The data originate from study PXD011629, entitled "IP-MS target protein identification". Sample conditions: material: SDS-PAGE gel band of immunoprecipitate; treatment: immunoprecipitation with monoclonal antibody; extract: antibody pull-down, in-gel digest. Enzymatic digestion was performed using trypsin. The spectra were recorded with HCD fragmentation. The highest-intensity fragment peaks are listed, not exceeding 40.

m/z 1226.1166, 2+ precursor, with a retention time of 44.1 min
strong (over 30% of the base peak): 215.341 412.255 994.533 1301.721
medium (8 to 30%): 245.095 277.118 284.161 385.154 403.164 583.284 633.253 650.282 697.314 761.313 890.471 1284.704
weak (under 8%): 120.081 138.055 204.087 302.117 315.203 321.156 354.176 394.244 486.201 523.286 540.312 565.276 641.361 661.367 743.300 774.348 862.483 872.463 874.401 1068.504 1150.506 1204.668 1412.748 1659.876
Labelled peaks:
120.081	imm F
245.095	int PM[+15.9949]
277.118	b(2)
302.117	int PM[+15.9949]G
315.203	y(3)
354.176	int PQQ
394.244	y(4)-H2O
403.164	int PM[+15.9949]GT
412.255	y(4)
523.286	y(5)-NH3
540.312	y(5)
583.284	int PQQTQ
633.253	int PM[+15.9949]GTTE
641.361	y(6)
661.367	int PPLPQQ
774.348	b(7)-H2O
994.533	y(9)
1150.506	b(10)
1204.668	y(11)
1284.704	y(12)-NH3
1301.721	y(12)
1412.748	y(13)-NH3
1659.876	y(15)
Rank 1: FELPM[+15.9949]GTTEQPPLPQQTQPPAK (confidence 90%)
Precursor error: +1.4 ppm
Matched intensity: 70%
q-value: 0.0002
Source protein: Cleavage and polyadenylation specificity factor subunit 4 (CPSF4, O95639)
Position in protein: 169-190
Species: Homo sapiens
Residues whose order the peaks leave open: F1-E2, L3-T7, T8-Q10, P12-L13, P14-Q16, P20-K22